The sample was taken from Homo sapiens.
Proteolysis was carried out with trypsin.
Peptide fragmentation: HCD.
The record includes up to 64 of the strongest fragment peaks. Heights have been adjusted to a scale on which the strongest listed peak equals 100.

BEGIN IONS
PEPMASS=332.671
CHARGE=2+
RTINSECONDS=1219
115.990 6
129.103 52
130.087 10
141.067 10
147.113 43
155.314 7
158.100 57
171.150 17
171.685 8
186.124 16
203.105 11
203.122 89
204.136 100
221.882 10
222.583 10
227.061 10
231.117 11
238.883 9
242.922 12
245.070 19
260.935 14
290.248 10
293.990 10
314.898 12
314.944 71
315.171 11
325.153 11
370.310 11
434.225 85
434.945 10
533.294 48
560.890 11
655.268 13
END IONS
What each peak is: 147.113 [y1], 204.136 [y2], 434.225 [y4], 533.294 [y5], 231.117 [b2], 129.103 [y1-18], 130.087 [y1-17], 186.124 [y2-18], 315.171 [y3-18], 203.122 [a2]
Candidate peptides:
  MVTEGK - strong, 95%
Modified residues: none; Formula: C27H49N7O10S; Theoretical neutral mass: 663.3262 Da; Matched intensity: 56%